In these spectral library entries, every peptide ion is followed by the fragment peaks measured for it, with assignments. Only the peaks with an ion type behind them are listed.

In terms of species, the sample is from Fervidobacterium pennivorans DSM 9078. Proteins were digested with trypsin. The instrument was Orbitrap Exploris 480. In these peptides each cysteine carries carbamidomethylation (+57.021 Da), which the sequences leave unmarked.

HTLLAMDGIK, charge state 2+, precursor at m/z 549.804
129.10; 100 "y1-H2O"
130.09; 52 "y1-NH3"
147.11; 83 "y1"
187.14; 8 "int TL-CO"
211.12; 15 "a2"
215.14; 8 "int TL"
239.11; 67 "b2"
317.22; 42 "y3"
432.25; 12 "y4"
465.28; 8 "b4"
536.32; 12 "b5"
540.80; 39 "p-H2O++"
563.29; 11 "y5"
634.32; 21 "y6"
747.41; 22 "y7"
764.38; 11 "b7-H2O"
821.40; 19 "b8-H2O"
839.41; 14 "b8"
860.49; 41 "y8"
961.54; 41 "y9"
Est. probability: 0.99

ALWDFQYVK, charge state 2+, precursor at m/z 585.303
120.08; 14 "immonium F"
129.10; 18 "y1-H2O"
130.09; 10 "y1-NH3"
136.08; 16 "immonium Y"
147.11; 21 "y1"
157.13; 100 "a2"
159.09; 86 "immonium W"
185.13; 23 "b2"
246.18; 9 "y2"
276.13; 10 "int FQ"
292.13; 4 "int QY"
302.11; 13 "int WD"
409.25; 16 "y3"
439.20; 6 "int FQY"
449.18; 5 "int WDF"
484.73; 20 "y7-NH3++"
520.28; 4 "y4-NH3"
537.30; 7 "y4"
554.23; 8 "int DFQY"
577.24; 5 "int WDFQ"
684.37; 25 "y5"
799.40; 44 "y6"
968.45; 4 "y7-NH3"
985.48; 45 "y7"
Est. probability: 0.99